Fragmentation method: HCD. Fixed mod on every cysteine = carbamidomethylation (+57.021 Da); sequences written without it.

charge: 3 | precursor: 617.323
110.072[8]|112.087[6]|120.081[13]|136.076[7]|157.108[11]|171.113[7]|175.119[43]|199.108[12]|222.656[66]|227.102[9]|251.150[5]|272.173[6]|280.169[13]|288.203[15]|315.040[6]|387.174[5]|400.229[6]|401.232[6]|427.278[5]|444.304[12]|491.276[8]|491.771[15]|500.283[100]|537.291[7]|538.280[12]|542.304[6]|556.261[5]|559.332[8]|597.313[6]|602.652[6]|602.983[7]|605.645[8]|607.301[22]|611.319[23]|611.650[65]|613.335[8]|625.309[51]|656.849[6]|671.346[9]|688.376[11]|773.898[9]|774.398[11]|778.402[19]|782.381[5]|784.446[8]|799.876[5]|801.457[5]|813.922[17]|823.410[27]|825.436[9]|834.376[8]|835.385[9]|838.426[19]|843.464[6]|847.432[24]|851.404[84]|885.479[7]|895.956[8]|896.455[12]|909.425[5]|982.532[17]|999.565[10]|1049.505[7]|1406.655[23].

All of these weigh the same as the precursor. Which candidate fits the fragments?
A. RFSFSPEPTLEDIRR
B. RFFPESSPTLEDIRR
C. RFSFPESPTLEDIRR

Selected: A, RFSFSPEPTLEDIRR.

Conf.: 0.99
Peak assignments:
- 500.283: y8++
- 851.404: b7
- 222.656: y3++
- 611.650: parent-NH3+++
- 625.309: b5
- 175.119: y1
- 823.410: a7
- 847.432: y14++
- 611.319: parent-H2O+++
- 1406.655: b12
- 607.301: b5-H2O
- 838.426: b14++
- 982.532: y8-NH3
- 491.771: y8-NH3++
- 280.169: y4++
- 120.081: imm. F
- 538.280: b4
- 199.108: internal PT
- 444.304: y3
- 688.376: y5
- 774.398: y13++ 13C
- 157.108: y1-H2O
- 999.565: y8
- 227.102: internal PE
- 671.346: y5-NH3
- 773.898: y13++
- 559.332: y4
- 491.276: y8-H2O++
- 834.376: b7-NH3
- 613.335: y10++
- 1049.505: b9
- 885.479: y7-NH3
- 171.113: internal PT-CO
- 597.313: a5
- 656.849: y11++
- 401.232: y6++
- 542.304: y4-NH3
- 112.087: imm. R-NH3
- 801.457: y6
- 556.261: internal PTLED
- 427.278: y3-NH3